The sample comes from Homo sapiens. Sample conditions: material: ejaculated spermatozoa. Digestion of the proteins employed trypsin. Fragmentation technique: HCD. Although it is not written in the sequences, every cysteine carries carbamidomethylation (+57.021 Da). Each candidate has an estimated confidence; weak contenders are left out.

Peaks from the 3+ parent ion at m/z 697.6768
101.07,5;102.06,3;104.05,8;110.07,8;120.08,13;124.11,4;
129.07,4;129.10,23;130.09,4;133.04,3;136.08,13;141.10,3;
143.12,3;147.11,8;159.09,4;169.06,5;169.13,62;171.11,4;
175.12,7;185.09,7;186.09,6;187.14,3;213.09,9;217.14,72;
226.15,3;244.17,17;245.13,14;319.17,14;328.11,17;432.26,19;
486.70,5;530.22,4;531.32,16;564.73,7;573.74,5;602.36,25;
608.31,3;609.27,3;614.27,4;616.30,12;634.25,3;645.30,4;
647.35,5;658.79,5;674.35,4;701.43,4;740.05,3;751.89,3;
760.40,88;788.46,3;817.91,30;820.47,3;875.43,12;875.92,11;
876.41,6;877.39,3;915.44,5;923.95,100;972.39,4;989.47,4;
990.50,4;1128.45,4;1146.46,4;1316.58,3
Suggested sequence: IMPDDPERFDSSVAVLGSR [99%]
Chemical formula: C89H143N25O31S; Monoisotopic mass: 2090.0103 Da; Precursor error: -0.8 ppm; Share of listed intensity explained: 64%; Cleavages seen: 13 of 18; From protein: E3 ubiquitin-protein ligase TRIM69 (TRIM69, Q86WT6); Protein's organism: Homo sapiens
Peak assignments: 102.06 = imm E, 104.05 = imm M, 120.08 = imm F, 143.12 = internal-VA-CO, 171.11 = internal-VA, 175.12 = y1, 185.09 = internal-PD-CO, 213.09 = internal-PD, 217.14 = a2, 245.13 = b2, 319.17 = y3, 328.11 = internal-PDD, 432.26 = y4, 531.32 = y5, 602.36 = y6, 616.30 = y17(3+), 645.30 = internal-PERFD, 647.35 = y12(2+), 701.43 = y7, 751.89 = y14-NH3(2+), 760.40 = y14(2+), 788.46 = y8, 817.91 = y15(2+), 915.44 = b17(2+), 923.95 = y17(2+), 989.47 = y18(2+)